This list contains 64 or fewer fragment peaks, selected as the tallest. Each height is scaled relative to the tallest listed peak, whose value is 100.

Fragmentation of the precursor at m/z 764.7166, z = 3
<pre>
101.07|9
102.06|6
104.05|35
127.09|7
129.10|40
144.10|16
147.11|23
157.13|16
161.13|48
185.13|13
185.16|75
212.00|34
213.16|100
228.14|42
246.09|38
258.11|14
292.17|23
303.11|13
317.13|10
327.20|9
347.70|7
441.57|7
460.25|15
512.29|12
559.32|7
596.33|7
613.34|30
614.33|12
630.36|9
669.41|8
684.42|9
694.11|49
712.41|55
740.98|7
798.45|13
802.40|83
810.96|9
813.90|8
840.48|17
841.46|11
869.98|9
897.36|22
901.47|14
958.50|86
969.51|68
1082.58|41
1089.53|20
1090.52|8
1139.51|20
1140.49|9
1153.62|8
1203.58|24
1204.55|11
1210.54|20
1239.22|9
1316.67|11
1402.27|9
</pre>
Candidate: RAGINTVQELANKTE(me)EDMMK
P(correct): 10%
Runners-up: RAGINTVQELANKTEE(me)DMMK [10%]; RAGINTVQELANKTEED(me)MMK [5%]
These differ only in where the modification sits.
Measured neutral mass: 2291.128 Da
Annotation, taking the likeliest candidate:
969.51  b9
712.41  b7
1082.58  b10
129.10  y1-H2O
104.05  imm M
613.34  b6
147.11  y1
897.36  y7
1139.51  y9
1210.54  y10
840.48  b8
512.29  b5
101.07  imm Q
1153.62  b11
347.70  b7-H2O 2+
102.06  imm E

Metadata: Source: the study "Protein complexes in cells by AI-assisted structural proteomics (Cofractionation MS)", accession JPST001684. Derived from Bacillus subtilis subsp. subtilis str. 168. Experimental condition: strain: 168. The digesting enzyme was trypsin. The spectra were recorded on Q Exactive.